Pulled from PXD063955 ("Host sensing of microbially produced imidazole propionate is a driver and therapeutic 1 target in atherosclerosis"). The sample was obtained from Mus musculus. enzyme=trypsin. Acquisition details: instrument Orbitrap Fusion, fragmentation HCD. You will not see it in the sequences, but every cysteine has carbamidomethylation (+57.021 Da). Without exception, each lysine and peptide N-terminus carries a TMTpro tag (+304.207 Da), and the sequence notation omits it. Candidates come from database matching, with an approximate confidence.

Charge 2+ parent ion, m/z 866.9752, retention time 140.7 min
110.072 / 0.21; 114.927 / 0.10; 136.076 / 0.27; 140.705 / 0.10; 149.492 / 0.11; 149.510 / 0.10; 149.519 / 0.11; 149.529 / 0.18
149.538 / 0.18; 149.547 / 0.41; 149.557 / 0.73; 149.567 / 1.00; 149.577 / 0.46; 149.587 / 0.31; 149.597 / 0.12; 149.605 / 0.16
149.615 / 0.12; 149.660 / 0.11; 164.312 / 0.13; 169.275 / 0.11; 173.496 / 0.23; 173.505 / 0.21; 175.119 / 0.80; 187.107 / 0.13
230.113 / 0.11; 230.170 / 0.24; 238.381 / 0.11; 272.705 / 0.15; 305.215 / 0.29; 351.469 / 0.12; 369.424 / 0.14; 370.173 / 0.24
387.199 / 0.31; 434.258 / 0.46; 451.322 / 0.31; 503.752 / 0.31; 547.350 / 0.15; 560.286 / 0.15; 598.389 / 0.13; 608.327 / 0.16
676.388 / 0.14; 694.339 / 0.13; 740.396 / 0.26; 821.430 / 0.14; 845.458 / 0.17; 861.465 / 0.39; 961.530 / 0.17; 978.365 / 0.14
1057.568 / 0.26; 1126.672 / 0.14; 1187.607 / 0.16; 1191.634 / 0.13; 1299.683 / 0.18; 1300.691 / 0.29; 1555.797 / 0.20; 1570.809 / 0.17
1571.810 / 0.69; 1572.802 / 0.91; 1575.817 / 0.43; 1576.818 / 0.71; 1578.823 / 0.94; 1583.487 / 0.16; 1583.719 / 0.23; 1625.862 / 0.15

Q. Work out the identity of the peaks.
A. 175.119 [y1] | 387.199 [y3] | 1057.568 [y10] | 1299.683 [y12] | 434.258 [b1] | 676.388 [b3] | 861.465 [b5] | 370.173 [y3-NH3] | 305.215 [tag ion]

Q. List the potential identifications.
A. ELEANVLTTAPDR
Probability correct: 0.99

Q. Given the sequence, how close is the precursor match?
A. We calculate m/z 866.9737, so the error is +1.8 ppm.

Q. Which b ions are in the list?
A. b1, b3 and b5.

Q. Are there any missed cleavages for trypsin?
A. No.

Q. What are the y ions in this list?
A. y1, y3, y10 and y12.